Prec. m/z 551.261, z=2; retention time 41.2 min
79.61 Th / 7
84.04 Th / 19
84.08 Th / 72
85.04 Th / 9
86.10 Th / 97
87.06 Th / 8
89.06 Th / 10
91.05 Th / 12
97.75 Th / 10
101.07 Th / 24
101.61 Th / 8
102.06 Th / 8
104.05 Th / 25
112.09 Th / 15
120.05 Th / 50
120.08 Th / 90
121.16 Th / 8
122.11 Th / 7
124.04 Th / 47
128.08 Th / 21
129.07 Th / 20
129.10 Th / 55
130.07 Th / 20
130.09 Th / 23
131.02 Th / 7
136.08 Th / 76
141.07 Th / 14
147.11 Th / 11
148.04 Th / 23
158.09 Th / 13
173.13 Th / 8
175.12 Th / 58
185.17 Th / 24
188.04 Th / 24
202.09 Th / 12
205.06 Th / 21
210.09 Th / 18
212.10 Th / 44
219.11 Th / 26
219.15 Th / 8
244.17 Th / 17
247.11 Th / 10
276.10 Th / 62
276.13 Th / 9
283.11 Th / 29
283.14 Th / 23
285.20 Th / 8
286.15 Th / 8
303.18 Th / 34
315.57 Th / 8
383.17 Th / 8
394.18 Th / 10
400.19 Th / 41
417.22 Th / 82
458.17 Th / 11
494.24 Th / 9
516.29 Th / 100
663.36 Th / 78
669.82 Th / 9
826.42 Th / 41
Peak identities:
imm. Q-NH3: 84.04
imm. N: 87.06
a2: 101.07
imm. M: 104.05
imm. R-NH3: 112.09
imm. F: 120.08
b2: 129.07
imm. Y: 136.08
y1-NH3: 158.09
y1: 175.12
int GM[Oxidation]: 205.06
b3-CH4SO: 212.10
b3: 276.10
y2-NH3: 286.15
y2: 303.18
y3-NH3: 400.19
y3: 417.22
y4: 516.29
y5: 663.36
y6: 826.42
Leading candidate: AGM[Oxidation]YFVNQR
Posterior probability: 99%
Close rivals: -
PTMs: oxidation on M3 | Chemical formula: C48H72N14O14S | From protein: Small ribosomal subunit protein uS2 (rpsB, A0A0B6ARJ5) | Protein's organism: Priestia megaterium

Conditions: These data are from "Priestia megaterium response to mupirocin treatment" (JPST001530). Species of origin: Priestia megaterium NBRC 15308 = ATCC 14581. Recorded for this sample: strain: NBRC 15308 (ATCC 14581). The digesting enzyme was trypsin. Instrument | Q Exactive.